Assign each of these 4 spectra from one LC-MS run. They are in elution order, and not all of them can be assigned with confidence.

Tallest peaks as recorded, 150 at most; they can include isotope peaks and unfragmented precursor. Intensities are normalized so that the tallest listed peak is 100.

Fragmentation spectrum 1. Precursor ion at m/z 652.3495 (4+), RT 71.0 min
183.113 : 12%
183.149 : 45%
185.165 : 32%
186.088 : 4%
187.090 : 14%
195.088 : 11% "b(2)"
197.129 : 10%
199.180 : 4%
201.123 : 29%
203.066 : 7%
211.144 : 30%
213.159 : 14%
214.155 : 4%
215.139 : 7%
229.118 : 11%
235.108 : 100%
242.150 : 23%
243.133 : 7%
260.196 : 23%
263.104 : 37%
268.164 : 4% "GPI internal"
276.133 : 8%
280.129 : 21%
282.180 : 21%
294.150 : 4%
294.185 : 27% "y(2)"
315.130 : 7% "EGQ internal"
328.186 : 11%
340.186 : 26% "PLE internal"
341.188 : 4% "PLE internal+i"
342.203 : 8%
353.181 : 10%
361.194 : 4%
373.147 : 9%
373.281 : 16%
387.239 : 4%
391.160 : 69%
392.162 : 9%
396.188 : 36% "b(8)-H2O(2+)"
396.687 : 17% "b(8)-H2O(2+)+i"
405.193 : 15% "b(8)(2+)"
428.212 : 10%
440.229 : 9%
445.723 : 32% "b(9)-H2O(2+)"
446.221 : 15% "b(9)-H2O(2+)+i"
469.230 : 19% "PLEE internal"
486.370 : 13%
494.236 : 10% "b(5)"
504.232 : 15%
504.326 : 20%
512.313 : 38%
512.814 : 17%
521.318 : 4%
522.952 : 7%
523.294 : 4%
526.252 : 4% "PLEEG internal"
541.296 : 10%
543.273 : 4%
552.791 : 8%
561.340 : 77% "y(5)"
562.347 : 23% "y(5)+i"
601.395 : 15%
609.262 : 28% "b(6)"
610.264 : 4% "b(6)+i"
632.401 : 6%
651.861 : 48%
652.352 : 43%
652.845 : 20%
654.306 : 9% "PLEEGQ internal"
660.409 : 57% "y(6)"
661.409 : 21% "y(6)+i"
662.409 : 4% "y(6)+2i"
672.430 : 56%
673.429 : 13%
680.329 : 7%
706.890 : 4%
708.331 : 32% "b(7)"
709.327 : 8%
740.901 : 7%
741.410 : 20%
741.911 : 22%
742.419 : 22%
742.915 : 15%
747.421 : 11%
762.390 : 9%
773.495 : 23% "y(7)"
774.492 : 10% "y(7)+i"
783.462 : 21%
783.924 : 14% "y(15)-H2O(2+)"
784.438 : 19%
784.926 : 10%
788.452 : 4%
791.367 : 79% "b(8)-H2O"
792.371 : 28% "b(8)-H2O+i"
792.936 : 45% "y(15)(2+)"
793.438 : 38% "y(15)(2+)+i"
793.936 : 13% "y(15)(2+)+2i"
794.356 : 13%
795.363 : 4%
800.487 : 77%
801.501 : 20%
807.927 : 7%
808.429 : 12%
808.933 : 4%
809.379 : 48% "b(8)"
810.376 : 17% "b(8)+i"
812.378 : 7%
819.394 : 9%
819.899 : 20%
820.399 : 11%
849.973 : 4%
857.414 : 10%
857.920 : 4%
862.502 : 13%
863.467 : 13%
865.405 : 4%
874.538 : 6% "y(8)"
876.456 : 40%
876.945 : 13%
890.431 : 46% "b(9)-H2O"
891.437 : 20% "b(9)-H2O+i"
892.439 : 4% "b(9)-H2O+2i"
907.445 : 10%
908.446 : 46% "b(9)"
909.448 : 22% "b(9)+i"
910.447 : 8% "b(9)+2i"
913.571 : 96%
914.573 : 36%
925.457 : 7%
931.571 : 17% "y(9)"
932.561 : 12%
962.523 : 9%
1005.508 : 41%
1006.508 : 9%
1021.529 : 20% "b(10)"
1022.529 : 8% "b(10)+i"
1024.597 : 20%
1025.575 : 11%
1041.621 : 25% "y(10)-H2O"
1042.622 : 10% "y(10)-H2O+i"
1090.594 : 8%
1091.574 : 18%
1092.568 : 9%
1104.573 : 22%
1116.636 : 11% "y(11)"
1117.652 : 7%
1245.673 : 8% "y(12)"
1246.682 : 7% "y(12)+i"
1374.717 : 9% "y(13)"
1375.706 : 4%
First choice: GHVEADVTVIPLEEGQGTLVGPIFK at M+1 - confident
Chemical formula: C118H189N29O37

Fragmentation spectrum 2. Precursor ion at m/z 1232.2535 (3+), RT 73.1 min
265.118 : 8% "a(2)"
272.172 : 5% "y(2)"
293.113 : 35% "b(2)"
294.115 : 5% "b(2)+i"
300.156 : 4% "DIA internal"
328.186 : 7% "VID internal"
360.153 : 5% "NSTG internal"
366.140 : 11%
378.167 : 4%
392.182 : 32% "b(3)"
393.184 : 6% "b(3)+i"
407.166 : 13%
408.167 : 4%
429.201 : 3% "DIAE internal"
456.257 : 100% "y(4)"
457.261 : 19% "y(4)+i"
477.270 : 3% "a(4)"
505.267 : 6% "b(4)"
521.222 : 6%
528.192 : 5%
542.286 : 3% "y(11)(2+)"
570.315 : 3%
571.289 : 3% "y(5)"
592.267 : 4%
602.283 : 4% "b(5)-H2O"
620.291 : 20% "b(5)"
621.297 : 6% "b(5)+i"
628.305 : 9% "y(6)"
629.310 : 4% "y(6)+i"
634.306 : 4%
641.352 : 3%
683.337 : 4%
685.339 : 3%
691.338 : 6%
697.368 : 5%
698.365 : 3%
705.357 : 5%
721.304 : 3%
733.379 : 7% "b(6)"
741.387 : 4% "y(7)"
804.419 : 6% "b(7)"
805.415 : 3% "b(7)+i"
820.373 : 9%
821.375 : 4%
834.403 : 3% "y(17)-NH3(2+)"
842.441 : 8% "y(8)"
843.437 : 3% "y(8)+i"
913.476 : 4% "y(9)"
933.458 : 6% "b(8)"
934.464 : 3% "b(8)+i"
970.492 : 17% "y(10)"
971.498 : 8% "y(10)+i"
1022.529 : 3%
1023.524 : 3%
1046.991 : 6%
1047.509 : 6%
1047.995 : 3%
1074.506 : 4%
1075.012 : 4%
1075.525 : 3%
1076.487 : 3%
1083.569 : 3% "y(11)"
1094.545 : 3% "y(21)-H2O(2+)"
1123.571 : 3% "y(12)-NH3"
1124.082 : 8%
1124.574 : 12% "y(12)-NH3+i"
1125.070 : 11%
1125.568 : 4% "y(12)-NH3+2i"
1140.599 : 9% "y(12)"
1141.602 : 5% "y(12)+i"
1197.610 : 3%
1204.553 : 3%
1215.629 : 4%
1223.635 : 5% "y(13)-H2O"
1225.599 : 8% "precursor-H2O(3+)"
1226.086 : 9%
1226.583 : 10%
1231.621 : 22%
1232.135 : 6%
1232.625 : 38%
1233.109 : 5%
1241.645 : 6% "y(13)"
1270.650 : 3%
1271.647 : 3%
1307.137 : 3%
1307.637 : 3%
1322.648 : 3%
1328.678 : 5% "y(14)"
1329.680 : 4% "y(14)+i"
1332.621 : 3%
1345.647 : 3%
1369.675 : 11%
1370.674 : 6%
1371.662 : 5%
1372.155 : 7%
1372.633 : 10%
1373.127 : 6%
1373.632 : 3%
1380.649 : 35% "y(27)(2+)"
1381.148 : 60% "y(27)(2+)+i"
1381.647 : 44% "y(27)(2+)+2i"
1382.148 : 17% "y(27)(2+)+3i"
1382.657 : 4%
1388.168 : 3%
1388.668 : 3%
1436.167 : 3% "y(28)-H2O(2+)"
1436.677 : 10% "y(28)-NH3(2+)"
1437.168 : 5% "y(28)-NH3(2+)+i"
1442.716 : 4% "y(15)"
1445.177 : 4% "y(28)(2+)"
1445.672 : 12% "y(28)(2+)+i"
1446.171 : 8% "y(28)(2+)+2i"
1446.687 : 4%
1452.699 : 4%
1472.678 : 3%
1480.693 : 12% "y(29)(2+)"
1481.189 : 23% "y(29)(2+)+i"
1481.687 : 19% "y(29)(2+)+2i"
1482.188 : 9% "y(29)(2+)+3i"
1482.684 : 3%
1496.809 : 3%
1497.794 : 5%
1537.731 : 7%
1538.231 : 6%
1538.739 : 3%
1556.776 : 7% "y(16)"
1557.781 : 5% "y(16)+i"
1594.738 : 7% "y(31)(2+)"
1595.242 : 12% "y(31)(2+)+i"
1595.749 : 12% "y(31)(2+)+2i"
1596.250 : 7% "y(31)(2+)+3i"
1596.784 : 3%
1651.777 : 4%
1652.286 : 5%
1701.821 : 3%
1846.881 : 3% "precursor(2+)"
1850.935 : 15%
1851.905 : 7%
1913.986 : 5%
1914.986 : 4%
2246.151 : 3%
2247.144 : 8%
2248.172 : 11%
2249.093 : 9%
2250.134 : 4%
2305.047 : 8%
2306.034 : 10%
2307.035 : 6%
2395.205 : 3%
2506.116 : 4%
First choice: YEVIDIAEPGAEEAKDFMQNNSTGLGATIGDPSPR at M+2 - confident
Chemical formula: C158H246N42O58S

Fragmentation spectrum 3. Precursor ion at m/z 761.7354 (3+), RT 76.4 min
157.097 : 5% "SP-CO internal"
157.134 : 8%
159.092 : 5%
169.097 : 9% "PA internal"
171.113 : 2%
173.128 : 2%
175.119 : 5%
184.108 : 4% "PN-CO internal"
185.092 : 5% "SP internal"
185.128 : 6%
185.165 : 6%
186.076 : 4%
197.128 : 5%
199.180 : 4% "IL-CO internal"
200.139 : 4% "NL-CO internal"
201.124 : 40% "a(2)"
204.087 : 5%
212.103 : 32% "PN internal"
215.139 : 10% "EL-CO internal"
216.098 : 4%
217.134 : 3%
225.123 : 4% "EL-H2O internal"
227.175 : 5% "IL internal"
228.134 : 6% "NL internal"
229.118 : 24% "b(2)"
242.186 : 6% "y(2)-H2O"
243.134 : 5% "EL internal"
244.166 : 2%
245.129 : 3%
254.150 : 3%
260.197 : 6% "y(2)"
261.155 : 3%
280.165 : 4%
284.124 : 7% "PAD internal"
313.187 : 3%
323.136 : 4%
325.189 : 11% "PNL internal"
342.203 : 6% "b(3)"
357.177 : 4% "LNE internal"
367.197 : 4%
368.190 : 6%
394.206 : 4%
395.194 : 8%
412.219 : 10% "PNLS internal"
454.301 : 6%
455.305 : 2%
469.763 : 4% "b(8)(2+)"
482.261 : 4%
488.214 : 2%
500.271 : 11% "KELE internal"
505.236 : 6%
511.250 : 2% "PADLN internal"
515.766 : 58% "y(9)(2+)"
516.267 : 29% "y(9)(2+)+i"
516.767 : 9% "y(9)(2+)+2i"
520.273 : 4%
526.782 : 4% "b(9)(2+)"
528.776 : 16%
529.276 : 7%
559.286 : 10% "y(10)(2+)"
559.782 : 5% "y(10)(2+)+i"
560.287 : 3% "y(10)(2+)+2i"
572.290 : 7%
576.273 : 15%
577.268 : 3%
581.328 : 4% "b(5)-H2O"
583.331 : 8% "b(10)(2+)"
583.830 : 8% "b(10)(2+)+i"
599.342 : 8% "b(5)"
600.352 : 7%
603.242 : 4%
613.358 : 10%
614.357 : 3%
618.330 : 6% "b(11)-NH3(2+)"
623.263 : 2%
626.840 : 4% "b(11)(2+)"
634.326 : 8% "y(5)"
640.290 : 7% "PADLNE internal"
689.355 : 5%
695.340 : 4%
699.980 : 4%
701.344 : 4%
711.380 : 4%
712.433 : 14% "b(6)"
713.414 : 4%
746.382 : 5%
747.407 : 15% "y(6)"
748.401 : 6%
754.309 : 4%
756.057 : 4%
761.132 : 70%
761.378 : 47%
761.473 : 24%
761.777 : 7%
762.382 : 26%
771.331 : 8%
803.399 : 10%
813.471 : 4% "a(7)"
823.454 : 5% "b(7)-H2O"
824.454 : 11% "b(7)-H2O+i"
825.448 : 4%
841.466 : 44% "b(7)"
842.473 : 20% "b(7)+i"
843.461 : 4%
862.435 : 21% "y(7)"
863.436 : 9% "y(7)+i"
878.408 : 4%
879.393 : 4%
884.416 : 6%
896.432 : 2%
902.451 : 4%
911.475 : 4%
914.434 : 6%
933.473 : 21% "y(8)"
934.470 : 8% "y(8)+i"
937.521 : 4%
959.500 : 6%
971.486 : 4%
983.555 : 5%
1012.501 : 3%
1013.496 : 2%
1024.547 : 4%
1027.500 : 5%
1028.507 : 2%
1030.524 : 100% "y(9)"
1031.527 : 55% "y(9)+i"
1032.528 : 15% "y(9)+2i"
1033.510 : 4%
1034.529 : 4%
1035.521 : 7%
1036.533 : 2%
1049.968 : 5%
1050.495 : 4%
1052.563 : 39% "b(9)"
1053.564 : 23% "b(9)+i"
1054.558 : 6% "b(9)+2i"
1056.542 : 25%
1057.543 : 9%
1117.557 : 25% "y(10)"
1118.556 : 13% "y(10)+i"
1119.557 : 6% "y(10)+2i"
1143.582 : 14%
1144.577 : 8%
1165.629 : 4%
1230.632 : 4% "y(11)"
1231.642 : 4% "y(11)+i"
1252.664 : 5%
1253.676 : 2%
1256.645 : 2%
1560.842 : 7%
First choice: DILKELEPNLSPADLNEMIK at M+1 - confident
Chemical formula: C100H168N24O34S

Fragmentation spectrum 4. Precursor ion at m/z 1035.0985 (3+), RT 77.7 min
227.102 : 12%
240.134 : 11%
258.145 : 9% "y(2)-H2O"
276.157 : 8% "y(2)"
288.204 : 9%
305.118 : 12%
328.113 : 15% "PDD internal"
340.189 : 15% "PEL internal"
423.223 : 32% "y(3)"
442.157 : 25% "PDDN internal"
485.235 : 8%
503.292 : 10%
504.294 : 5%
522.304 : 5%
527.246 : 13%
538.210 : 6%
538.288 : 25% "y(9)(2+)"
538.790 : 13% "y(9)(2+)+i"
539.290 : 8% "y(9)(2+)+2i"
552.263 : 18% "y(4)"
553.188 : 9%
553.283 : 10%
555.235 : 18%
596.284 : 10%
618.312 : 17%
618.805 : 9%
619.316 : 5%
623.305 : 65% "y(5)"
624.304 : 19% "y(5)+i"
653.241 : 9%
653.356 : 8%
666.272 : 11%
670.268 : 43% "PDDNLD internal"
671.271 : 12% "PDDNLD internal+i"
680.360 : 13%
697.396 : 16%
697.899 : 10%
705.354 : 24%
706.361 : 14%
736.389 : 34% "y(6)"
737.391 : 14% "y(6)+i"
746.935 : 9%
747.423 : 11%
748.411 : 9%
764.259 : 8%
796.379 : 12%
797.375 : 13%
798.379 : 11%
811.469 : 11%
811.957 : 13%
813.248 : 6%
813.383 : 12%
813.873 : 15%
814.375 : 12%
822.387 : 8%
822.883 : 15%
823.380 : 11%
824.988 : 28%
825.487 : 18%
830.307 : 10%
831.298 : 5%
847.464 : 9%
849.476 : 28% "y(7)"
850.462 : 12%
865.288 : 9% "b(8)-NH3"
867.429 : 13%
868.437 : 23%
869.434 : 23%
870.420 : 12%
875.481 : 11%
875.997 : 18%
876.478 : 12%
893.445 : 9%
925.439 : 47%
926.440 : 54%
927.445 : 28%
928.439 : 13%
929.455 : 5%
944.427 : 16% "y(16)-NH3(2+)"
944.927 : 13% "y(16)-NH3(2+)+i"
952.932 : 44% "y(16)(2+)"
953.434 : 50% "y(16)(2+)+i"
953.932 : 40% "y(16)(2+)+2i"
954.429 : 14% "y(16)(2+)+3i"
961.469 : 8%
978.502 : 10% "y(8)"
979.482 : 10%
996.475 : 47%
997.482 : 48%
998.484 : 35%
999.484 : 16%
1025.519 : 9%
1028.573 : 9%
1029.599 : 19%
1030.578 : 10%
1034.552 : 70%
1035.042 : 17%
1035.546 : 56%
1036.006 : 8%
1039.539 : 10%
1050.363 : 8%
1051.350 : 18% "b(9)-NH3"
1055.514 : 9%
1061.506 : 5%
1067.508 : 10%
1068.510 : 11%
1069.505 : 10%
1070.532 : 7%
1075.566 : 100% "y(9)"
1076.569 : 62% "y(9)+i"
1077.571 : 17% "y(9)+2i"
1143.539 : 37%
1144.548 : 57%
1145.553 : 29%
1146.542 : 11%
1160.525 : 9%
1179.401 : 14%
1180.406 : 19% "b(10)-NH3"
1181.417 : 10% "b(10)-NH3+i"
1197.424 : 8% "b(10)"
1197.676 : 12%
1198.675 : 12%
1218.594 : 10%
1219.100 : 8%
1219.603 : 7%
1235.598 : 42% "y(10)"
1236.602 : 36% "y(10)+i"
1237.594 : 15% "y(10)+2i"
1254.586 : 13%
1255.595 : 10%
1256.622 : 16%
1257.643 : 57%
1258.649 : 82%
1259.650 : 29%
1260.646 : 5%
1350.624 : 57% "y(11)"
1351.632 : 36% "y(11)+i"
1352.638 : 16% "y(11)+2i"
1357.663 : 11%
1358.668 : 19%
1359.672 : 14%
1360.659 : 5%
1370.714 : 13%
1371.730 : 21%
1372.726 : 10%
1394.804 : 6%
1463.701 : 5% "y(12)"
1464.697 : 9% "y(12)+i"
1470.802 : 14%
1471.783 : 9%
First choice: GYSEDDNTWEPDDNLDC[Carbamidomethyl]PELIAEFEK at M+2 - possible / GYSEDDN[Deamidated]TWEPDDNLDC[Carbamidomethyl]PELIAEFEK at M+1 - unlikely

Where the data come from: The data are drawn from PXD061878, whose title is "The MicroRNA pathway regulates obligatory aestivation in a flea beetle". The sample was prepared from Psylliodes chrysocephalus. Experimental condition: material: whole body, adult females (pool of 4). Digestion: trypsin. Instrument: Q Exactive, HCD.